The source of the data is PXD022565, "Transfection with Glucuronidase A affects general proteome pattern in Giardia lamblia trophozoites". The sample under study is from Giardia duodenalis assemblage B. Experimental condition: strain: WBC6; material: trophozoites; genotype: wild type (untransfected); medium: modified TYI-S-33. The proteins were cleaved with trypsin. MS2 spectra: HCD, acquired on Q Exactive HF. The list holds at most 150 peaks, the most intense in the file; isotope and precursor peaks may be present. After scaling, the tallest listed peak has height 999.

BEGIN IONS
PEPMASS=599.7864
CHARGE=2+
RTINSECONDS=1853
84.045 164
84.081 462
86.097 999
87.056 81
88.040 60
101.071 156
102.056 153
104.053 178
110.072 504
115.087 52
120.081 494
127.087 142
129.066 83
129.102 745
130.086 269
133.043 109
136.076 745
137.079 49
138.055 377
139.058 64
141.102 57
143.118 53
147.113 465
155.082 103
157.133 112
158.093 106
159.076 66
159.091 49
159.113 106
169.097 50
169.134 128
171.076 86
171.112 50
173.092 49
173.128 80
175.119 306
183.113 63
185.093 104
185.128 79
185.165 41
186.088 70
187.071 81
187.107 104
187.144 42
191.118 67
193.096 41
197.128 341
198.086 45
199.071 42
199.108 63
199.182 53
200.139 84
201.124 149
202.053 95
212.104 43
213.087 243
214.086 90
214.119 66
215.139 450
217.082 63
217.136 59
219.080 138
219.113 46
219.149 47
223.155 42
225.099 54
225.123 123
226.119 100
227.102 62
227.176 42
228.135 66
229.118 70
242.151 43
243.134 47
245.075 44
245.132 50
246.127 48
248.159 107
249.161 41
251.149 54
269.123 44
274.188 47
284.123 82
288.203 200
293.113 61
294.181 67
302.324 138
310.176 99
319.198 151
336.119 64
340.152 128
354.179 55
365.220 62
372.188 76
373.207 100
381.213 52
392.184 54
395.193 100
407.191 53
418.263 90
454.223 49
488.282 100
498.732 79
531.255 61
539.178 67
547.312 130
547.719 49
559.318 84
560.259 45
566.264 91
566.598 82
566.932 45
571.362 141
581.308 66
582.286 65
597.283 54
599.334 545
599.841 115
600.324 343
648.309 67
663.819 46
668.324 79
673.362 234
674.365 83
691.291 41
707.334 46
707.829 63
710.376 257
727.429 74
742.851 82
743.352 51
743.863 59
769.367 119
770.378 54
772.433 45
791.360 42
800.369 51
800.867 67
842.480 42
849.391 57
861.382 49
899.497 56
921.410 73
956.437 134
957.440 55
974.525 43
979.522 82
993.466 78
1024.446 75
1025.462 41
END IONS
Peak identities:
ion	m/z
imm E-18	84.045
imm K-17	84.081
imm L/I	86.097
imm D	88.040
a1	102.056
imm M	104.053
y1-18	129.102
y1-17	130.086
imm Y	136.076
imm Y iso1	137.079
y1	147.113
a2	215.139
b2-18	225.123
b2	243.134
y2	248.159
y2 iso1	249.161
y3	319.198
b3-18	340.152
internal-YEV	392.184
y4	418.263
internal-DMYE	539.178
y5	547.312
y6	710.376
y8	956.437
y8 iso1	957.440
Best candidate: EIDMYEVATK
Posterior probability: 0.99
Other contenders: -
Modifications: none
Molecular formula: C52H83N11O19S
Theoretical neutral mass: 1197.5587 Da
Mass error: -0.4 ppm
Explained intensity: 34%
Bonds covered: 7 of 9
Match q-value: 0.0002
Precursor neutral mass: 1197.558 Da